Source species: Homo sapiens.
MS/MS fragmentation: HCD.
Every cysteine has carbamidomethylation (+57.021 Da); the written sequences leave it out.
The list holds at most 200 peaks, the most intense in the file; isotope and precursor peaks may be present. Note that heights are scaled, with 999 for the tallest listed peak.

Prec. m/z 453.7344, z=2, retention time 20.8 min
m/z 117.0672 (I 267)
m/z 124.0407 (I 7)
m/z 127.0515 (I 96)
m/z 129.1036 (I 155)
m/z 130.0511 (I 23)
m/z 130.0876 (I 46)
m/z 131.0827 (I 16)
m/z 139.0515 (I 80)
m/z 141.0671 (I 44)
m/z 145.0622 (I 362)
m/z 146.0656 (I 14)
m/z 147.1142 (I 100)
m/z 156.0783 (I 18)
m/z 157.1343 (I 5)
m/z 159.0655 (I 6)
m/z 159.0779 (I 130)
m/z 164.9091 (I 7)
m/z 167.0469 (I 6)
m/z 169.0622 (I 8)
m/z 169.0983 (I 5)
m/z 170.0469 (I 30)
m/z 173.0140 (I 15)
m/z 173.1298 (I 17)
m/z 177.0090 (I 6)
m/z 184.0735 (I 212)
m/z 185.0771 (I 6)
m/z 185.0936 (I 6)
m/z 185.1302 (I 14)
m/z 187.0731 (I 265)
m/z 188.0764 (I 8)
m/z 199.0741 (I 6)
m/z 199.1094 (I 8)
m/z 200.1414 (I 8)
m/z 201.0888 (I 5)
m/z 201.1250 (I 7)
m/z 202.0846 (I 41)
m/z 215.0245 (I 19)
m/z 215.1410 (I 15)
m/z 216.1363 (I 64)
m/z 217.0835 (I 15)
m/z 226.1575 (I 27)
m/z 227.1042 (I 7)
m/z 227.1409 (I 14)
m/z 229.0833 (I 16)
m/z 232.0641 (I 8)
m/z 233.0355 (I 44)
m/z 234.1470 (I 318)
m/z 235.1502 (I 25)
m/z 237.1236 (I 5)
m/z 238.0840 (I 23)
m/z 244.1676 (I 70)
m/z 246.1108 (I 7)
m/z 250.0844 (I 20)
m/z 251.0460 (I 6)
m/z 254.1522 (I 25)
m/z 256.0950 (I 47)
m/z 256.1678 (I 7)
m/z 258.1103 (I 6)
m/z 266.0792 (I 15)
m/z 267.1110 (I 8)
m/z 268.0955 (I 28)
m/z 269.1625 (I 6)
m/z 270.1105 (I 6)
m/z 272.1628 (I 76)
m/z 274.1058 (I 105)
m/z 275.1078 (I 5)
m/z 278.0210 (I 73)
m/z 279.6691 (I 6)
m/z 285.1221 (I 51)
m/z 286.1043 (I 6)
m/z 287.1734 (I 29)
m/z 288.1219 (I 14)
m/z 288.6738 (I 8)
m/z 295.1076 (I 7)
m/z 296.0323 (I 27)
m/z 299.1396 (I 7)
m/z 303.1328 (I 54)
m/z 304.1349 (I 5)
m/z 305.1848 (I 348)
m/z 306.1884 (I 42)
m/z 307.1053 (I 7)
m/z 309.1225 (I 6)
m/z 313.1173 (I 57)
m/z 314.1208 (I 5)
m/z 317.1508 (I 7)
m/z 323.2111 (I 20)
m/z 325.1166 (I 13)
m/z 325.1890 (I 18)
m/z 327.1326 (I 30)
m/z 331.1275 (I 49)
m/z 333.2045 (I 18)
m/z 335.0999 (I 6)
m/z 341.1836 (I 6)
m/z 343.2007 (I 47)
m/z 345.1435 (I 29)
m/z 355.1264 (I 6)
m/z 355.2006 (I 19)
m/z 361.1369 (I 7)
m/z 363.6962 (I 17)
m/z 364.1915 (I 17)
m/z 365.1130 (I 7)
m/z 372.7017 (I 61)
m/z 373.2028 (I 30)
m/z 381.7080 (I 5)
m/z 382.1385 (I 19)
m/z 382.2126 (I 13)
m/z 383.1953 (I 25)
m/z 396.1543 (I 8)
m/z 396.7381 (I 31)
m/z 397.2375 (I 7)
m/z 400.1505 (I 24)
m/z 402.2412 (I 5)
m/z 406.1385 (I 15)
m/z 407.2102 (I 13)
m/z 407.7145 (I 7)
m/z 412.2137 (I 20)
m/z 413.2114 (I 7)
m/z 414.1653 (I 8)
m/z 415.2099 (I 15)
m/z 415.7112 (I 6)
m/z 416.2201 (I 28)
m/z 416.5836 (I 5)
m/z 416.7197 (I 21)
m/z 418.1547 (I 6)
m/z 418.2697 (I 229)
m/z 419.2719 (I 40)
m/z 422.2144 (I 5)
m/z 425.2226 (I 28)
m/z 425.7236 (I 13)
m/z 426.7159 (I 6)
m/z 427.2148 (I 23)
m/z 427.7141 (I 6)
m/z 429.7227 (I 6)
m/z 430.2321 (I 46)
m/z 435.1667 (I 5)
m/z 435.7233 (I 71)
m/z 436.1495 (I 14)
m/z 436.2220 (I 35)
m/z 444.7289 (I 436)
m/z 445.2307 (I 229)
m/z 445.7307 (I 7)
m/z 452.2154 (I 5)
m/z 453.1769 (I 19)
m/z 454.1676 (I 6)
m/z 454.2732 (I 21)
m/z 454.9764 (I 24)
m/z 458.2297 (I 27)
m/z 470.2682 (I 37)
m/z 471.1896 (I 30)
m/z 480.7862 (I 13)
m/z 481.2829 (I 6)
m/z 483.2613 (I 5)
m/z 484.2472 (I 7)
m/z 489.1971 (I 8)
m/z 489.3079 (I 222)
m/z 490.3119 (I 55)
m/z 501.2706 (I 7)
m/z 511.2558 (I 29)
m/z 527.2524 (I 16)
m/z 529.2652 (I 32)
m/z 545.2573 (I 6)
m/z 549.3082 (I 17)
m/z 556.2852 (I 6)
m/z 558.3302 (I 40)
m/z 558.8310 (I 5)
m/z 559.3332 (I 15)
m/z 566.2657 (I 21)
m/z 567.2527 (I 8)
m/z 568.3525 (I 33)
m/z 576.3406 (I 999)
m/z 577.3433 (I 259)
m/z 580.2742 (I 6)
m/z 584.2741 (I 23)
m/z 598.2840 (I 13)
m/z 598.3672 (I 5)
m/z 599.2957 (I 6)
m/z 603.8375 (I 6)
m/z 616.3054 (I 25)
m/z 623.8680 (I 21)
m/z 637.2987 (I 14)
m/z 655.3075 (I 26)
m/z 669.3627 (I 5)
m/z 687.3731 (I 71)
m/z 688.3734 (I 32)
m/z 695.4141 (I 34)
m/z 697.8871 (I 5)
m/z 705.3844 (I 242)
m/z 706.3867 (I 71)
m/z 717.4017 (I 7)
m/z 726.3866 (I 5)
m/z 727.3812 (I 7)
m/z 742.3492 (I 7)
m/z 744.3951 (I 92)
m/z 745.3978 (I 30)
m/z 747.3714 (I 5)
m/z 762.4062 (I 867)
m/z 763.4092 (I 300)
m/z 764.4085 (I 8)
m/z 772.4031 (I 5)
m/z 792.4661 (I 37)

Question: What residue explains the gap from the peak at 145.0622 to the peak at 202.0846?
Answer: A difference of 57.0224 is observed; it matches glycine (G), residue mass 57.0215.

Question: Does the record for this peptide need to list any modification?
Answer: No reportable modification.

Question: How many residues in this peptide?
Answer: 10 residues.

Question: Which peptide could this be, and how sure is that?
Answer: GSGESALASK (0.99)

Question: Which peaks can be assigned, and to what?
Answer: 576.3406 -> y6, 762.4062 -> y8, 444.7289 -> p-H2O²⁺, 145.0622 -> b2, 305.1848 -> y3, 234.1470 -> y2, 763.4092 -> y8 isotope, 117.0672 -> a2, 187.0731 -> GE internal, 577.3433 -> y6 isotope, 705.3844 -> y7, 418.2697 -> y4, 445.2307 -> p-H2O²⁺ isotope, 489.3079 -> y5, 184.0735 -> b3-H2O, 129.1036 -> y1-H2O, 159.0779 -> SA internal, 274.1058 -> SGE internal, 147.1142 -> y1, 127.0515 -> b2-H2O, 744.3951 -> y8-H2O, 272.1628 -> SAL internal, 687.3731 -> y7-H2O, 706.3867 -> y7 isotope, 216.1363 -> y2-H2O, 372.7017 -> y8-H2O²⁺, 313.1173 -> b4-H2O, 490.3119 -> y5 isotope, 303.1328 -> a4, 331.1275 -> b4, 256.0950 -> SGE-H2O internal, 343.2007 -> SALA internal, 130.0876 -> y1-NH3, 141.0671 -> SA-H2O internal, 306.1884 -> y3 isotope, 202.0846 -> b3, 419.2719 -> y4 isotope, 558.3302 -> y6-H2O, 688.3734 -> y7-H2O isotope, 471.1896 -> b6-H2O, 373.2028 -> y8-H2O²⁺ isotope, 745.3978 -> y8-H2O isotope, 345.1435 -> GESA internal, 287.1734 -> y3-H2O, 416.2201 -> y9-H2O²⁺, 425.2226 -> y9²⁺, 655.3075 -> b8-H2O, 254.1522 -> SAL-H2O internal, 235.1502 -> y2 isotope, 400.1505 -> b5-H2O, 584.2741 -> b7-H2O, 416.7197 -> y9-H2O²⁺ isotope, 131.0827 -> SA-CO internal, 217.0835 -> ES internal, 559.3332 -> y6-H2O isotope, 185.1302 -> AL internal, 146.0656 -> b2 isotope, 288.1219 -> ESA internal, 425.7236 -> y9²⁺ isotope, 489.1971 -> b6, 188.0764 -> GE internal isotope, 169.0622 -> GE-H2O internal, 764.4085 -> y8 2nd isotope, 288.6738 -> y6²⁺, 445.7307 -> p-H2O²⁺ 2nd isotope, 256.1678 -> ALA internal, 742.3492 -> b9-H2O, 361.1369 -> SGES internal, 185.0771 -> b3-H2O isotope, 270.1105 -> ESA-H2O internal, 279.6691 -> y6-H2O²⁺, 199.0741 -> ES-H2O internal, 381.7080 -> y8²⁺, 304.1349 -> a4 isotope, 275.1078 -> SGE internal isotope, 314.1208 -> b4-H2O isotope, 157.1343 -> AL-CO internal

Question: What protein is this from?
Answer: Phosphatase and actin regulator 2 (PHACTR2, O75167), residues 463 to 472.